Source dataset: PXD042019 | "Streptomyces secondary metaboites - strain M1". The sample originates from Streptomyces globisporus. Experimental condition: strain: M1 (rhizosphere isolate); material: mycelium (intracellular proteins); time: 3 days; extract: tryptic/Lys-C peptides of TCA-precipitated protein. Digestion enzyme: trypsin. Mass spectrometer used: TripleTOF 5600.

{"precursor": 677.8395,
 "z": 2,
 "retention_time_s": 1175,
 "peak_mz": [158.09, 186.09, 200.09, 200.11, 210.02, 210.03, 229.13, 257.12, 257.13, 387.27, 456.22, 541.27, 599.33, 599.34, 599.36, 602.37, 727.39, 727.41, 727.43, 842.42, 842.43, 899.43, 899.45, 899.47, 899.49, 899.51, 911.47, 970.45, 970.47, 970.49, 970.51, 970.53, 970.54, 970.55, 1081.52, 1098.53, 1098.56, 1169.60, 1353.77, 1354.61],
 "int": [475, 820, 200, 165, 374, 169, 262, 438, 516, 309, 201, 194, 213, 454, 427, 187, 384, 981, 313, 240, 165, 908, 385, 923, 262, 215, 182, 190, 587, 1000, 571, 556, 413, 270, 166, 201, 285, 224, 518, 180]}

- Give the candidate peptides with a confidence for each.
  NAAQAGDGAPDVIR
Reliability: very high

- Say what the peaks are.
  a2 158.09
b2 186.09
a3 229.13
b3 257.13
y3 387.27
b5 456.22
y11-17(2+) 541.27
y5 599.36
y7 727.41
y8 842.43
y9 899.45
y10 970.49
y11-17 1081.52
y11 1098.56
y12 1169.60

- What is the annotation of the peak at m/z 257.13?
  The peak at m/z 257.13 is b3: the first 3 residues (NAA), charge 1+.